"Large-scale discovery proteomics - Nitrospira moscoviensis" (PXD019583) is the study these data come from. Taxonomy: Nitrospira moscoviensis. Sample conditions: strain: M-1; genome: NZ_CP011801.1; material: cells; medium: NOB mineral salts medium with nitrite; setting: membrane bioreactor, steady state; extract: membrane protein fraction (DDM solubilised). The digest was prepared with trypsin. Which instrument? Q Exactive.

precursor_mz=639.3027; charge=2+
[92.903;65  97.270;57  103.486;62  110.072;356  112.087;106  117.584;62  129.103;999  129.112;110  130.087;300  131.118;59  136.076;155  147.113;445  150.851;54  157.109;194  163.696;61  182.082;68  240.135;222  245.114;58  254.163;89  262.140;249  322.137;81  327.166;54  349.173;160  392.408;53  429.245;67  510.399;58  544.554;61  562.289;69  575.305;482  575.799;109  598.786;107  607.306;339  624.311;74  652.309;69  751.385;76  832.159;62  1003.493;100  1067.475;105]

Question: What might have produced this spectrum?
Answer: RPPM[Oxidation]AM[Oxidation]VNSDK
Est. probability: 0.99

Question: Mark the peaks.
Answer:
y(1)	147.113
y(2)	262.140
y(3)	349.173
y(5)	562.289
b(2)	254.163
y(1)-H2O	129.103
y(1)-NH3	130.087
y(2)-NH3	245.114
a(1)	129.112
parent-CH4SO++	607.306
imm R-NH3	112.087

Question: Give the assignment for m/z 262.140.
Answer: m/z 262.140, ion y(2), the last 2 residues (DK), charge 1+.

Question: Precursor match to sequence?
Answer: Error +0.4 ppm vs. calculated m/z 639.3025.

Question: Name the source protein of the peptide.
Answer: Isocitrate dehydrogenase [NADP] (idh, A0A0K2G8E9), residues 327 to 337.